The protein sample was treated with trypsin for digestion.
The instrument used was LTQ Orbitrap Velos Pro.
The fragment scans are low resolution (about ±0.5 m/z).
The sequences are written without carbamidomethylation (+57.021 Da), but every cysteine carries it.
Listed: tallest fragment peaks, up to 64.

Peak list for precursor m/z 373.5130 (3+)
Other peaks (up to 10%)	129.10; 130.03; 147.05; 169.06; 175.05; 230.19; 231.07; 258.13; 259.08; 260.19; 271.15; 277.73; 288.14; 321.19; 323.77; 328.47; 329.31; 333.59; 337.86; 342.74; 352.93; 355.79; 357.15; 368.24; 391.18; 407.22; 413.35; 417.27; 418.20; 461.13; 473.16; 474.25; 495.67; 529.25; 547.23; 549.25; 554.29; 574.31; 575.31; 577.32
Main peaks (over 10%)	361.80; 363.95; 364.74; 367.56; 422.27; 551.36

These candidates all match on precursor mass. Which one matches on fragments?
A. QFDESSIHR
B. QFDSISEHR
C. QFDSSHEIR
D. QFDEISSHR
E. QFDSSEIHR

Selected: C, QFDSSHEIR.

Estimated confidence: very strong, 99%
Peak identities:
- 175.05: y1
- 259.08: b2-NH3
- 277.73: y4++
- 288.14: y2
- 321.19: y5++
- 364.74: y6++
- 367.56: precursor-H2O+++
- 417.27: y3
- 418.20: y3 M+1
- 422.27: y7++